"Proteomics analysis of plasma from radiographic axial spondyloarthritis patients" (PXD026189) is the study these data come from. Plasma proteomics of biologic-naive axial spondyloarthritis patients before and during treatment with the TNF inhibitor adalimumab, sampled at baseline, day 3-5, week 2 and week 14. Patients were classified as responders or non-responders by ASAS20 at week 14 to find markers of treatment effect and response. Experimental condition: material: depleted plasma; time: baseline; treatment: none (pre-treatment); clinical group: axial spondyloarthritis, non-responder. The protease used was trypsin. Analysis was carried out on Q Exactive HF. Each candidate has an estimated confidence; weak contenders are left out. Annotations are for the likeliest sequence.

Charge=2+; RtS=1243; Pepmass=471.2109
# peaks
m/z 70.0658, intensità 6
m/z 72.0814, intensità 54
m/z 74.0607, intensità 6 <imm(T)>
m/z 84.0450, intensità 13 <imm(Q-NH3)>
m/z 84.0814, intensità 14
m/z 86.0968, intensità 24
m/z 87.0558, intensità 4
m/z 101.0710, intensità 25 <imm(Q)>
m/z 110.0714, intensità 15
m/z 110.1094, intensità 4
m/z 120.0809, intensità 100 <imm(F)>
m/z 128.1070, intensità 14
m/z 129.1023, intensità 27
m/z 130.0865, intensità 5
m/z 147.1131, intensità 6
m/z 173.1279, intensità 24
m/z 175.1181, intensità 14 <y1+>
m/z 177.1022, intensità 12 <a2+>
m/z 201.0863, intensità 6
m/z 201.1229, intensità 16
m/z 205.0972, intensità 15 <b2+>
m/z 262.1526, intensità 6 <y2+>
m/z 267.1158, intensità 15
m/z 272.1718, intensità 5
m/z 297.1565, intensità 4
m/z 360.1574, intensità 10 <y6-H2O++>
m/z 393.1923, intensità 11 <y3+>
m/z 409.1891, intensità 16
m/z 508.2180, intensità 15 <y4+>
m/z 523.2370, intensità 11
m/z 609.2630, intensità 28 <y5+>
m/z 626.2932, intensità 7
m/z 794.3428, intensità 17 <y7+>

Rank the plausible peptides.
FGQTDMSR (0.99)

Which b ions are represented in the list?
b2.

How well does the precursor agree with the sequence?
That is an error of 0.0 ppm, since the calculated m/z is 471.2109.

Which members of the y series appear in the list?
y1, y2, y3, y4, y5 and y7.